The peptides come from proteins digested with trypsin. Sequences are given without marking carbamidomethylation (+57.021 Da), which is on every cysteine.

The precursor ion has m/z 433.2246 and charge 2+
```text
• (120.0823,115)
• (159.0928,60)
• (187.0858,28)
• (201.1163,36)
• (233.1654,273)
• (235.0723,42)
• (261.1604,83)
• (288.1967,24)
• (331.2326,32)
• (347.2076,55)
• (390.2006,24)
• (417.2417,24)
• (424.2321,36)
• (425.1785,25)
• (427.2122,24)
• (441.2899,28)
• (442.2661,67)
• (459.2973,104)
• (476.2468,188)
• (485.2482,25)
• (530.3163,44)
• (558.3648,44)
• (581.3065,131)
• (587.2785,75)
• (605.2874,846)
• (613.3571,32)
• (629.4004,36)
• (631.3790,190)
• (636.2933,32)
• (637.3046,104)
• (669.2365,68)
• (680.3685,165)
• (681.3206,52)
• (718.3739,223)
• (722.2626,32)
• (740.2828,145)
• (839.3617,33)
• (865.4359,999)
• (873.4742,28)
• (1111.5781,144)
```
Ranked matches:
#1 FLEEATR [0.80]
Measured neutral mass: 864.435 Da
Identified fragments: 120.0823: F immonium | 233.1654: a2 | 261.1604: b2 | 347.2076: y3 | 390.2006: b3 | 476.2468: y4 | 587.2785: y5-H2O | 605.2874: y5 | 718.3739: y6